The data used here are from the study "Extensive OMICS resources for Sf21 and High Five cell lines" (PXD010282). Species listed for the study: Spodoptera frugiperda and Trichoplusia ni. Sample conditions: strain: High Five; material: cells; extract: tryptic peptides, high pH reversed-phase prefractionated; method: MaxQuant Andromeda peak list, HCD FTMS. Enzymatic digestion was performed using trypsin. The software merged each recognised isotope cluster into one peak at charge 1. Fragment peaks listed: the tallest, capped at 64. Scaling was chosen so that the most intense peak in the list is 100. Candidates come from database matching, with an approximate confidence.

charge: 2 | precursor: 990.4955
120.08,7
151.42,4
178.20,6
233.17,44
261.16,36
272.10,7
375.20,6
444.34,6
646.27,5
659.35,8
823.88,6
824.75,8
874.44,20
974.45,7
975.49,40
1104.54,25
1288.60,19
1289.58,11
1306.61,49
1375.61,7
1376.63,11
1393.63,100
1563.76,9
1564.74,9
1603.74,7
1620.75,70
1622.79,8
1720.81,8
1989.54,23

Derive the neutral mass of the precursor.
1978.976 Da [(m/z − 1.00728) × 2].

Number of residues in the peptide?
It contains 17 residues.

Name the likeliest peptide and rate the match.
* LFVGGLSW[Oxidation]ETSQENLQR | probable

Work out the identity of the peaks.
120.08 immonium F, 233.17 a2+, 261.16 b2+, 659.35 y5+, 874.44 y7+, 975.49 y8+, 1104.54 y9+, 1288.60 y10-H2O+, 1289.58 y10-NH3+, 1306.61 y10+, 1376.63 y11-NH3+, 1393.63 y11+, 1563.76 y13+, 1564.74 b14+, 1603.74 y14-NH3+, 1620.75 y14+